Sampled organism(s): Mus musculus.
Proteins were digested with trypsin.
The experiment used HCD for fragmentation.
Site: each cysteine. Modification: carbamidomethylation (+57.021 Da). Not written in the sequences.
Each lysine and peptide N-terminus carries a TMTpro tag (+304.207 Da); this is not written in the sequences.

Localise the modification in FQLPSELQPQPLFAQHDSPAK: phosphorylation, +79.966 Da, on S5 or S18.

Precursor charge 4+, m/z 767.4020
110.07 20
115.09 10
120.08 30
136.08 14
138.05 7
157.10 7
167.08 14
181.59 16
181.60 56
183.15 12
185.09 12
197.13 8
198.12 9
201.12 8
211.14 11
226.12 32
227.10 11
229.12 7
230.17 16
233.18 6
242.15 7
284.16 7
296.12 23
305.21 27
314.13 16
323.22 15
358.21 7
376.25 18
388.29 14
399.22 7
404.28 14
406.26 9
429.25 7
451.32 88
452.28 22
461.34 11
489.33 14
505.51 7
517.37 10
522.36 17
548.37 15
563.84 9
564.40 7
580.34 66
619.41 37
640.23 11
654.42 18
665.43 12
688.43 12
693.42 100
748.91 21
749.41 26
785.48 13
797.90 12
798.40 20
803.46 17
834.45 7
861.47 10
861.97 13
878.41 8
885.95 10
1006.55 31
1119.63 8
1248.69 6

S18 carries the modification: FQLPSELQPQPLFAQHDS(ph)PAK. y_11^2+ at 797.90, b_6 at 1006.55 and b_7 at 1119.63 will fit S18 but will not fit S5.

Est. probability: 0.99
Fragment assignments: y_1 +K = 451.32, y_2 +A = 522.36, y_3 +P = 619.41, y_11^2+ = 797.90, b_1 +F = 452.28, b_2 +Q = 580.34, b_3 +L = 693.42, b_6 +PSE = 1006.55, b_7 +L = 1119.63, y_4-H3PO4 = 688.43, y_5-H3PO4 = 803.46, y_11-H3PO4^2+ = 748.91, y_13-H3PO4^2+ = 861.47, a_3 = 665.43, int(PS-CO) = 157.10, int(PS-H2O) = 167.08, int(LP-CO) = 183.15, int(PS) = 185.09, int(QP-CO) = 198.12, int(LP) = 211.14, int(QP) = 226.12, int(QL) = 242.15, int(PSE-H2O) = 296.12, int(PSE) = 314.13, int(PLF) = 358.21, int(PLFA) = 429.25, immonium H = 110.07, immonium F = 120.08, whole tag = 305.21, y_11-H3PO4^2+ M+1 = 749.41, y_11^2+ M+1 = 798.40, y_13-H3PO4^2+ M+1 = 861.97